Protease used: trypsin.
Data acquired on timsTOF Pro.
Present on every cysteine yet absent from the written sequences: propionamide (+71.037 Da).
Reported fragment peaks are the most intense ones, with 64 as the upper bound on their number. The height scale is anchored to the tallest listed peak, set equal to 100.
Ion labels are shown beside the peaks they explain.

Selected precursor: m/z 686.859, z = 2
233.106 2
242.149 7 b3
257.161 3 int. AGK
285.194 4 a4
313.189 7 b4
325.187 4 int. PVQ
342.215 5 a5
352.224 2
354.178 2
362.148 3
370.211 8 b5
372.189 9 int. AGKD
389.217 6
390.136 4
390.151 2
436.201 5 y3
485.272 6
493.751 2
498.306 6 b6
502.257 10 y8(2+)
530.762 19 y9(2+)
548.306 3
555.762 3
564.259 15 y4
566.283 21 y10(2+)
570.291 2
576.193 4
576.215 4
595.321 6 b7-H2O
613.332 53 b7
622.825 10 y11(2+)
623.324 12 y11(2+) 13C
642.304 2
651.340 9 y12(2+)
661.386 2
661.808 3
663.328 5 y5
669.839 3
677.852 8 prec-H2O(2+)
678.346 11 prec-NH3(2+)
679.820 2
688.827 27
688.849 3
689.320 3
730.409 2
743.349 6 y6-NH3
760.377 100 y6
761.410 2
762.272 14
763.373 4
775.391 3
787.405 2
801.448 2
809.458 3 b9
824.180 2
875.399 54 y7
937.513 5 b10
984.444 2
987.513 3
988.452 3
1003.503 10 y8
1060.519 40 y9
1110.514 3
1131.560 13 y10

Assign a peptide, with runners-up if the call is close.
AGLAGKDPVQCSR - high, 99%